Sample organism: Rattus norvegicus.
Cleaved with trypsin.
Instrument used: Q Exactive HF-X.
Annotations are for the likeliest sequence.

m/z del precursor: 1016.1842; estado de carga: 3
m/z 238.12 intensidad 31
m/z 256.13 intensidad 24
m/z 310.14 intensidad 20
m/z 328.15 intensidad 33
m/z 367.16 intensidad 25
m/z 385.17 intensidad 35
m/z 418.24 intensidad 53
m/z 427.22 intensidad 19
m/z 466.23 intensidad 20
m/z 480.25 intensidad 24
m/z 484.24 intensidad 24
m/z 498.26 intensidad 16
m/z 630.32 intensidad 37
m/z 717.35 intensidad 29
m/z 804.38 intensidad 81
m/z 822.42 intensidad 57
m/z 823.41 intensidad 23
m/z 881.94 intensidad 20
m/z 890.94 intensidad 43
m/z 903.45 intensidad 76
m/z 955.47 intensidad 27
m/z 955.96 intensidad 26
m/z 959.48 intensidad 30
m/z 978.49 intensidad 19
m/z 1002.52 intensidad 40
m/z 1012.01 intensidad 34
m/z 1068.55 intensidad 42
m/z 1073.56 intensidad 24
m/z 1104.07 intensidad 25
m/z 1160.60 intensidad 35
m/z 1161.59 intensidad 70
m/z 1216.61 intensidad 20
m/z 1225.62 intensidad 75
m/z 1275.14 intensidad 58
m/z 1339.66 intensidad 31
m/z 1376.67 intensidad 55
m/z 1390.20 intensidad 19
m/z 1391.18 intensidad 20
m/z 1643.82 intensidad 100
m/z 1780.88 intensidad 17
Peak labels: y3 at 418.24; y5 at 630.32; y6 at 717.35; y7 at 804.38; y8 at 903.45; y9 at 1002.52; y10 at 1073.56; y11 at 1160.60; y13 at 1376.67; y16 at 1643.82; y16^2 at 822.42; y17 at 1780.88; y17^2 at 890.94; y19^2 at 1012.01; y20^2 at 1068.55; y21^2 at 1104.07; y23^2 at 1225.62; y24^2 at 1275.14; y25^2 at 1339.66; y26^2 at 1390.20; y27^3 at 959.48; b5 at 498.26; y17-H2O^2 at 881.94; y23-H2O^2 at 1216.61; b5-H2O at 480.25; b19-H2O^2 at 978.49; int(GPT-H2O) at 238.12; int(GPT) at 256.13; int(PTE-H2O) at 310.14; int(PTE) at 328.15; int(GPTE) at 385.17; int(PTEV) at 427.22; int(PAVSE) at 484.24
Possible peptides:
- IGPTEVENALVE[Methyl]HPAVSESAVVSSPDKDR - likely
Measured neutral mass: 3045.531 Da